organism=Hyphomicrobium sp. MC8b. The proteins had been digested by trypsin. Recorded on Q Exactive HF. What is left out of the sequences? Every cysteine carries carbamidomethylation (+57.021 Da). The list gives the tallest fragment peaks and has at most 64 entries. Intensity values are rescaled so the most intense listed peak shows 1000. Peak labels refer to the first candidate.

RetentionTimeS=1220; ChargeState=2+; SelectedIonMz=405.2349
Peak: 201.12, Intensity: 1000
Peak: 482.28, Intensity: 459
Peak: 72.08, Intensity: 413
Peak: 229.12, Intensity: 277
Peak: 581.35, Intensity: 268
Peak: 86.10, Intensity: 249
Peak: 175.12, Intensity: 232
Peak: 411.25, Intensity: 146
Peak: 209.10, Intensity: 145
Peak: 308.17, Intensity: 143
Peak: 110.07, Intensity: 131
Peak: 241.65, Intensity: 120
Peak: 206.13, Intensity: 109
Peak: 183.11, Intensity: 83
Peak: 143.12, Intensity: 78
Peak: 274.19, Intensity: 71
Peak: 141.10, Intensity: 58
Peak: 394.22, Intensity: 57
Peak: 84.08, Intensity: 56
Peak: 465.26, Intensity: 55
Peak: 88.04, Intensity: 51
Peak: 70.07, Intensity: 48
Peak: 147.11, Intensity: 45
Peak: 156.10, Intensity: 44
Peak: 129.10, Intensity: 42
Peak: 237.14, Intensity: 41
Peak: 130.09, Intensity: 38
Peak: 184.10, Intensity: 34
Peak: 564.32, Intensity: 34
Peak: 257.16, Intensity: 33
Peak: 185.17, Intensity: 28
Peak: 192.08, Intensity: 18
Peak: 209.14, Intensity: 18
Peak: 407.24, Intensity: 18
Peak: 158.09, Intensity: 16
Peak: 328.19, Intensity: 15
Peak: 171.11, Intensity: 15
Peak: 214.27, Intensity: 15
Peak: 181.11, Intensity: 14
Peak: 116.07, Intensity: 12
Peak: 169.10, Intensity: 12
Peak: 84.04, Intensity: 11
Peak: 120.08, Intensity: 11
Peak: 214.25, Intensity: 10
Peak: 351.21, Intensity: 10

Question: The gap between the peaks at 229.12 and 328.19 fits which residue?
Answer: gap=99.07; residue=valine (V); residue mass=99.07

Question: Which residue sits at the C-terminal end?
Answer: It is arginine (R).

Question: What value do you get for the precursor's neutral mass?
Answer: Neutral mass = 2 × (m/z − 1.00728) = 808.455 Da.

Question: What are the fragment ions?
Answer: 72.08 imm(V) | 86.10 imm(L/I) | 88.04 a1 | 110.07 imm(H) | 143.12 int. VA-CO | 158.09 y1-NH3 | 171.11 int. VA | 175.12 y1 | 181.11 int. AH-CO | 201.12 a2 | 209.10 int. AH | 209.14 int. HV-CO | 229.12 b2 | 237.14 int. HV | 241.65 y4++ | 257.16 y2-NH3 | 274.19 y2 | 308.17 int. VAH | 328.19 b3 | 394.22 y3-NH3 | 407.24 int. VAHV | 411.25 y3 | 465.26 y4-NH3 | 482.28 y4 | 564.32 y5-NH3 | 581.35 y5

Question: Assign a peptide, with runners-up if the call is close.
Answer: DLVAHVR (99%)

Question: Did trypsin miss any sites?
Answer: Count: 0.